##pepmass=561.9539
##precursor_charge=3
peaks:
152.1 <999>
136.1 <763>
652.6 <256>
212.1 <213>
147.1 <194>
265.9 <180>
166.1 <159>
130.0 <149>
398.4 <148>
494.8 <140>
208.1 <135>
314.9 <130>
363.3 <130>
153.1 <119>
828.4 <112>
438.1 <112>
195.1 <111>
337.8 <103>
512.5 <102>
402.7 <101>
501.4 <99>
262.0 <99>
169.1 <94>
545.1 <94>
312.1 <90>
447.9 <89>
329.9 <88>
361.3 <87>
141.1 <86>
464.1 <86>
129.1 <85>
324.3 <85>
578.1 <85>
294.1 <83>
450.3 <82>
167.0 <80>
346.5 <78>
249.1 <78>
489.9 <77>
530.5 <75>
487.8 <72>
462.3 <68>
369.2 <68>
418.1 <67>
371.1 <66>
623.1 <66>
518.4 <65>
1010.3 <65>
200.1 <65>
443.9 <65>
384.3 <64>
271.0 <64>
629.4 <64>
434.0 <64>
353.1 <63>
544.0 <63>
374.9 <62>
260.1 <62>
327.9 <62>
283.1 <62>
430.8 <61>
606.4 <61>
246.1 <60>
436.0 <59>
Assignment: NPAPPVGSAS[Phospho]PQLQIK (highly likely, 95%)
Modified residues: phosphorylation on S10; Theoretical neutral mass: 1682.8393 Da; Taxon: Mus musculus; Observed mass: 1682.840 Da
Interpreted peaks: 129.1 [y1-H2O] | 130.0 [y1-NH3] | 147.1 [y1] | 195.1 [b2-NH3 or y3^2] | 212.1 [b2] | 260.1 [y2] | 283.1 [b3] | 371.1 [y3-NH3] | 398.4 [y7-H3PO4^2] | 430.8 [b10-H3PO4^2] | 434.0 [y8-H3PO4^2] | 501.4 [y4] | 629.4 [y5] | 652.6 [y13-H3PO4^2 or y12^2]

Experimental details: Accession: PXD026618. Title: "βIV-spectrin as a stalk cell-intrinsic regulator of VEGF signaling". The origin of the sample is Mus musculus. The instrument was Orbitrap Fusion Lumos. Fragment m/z values are accurate only to about 0.5.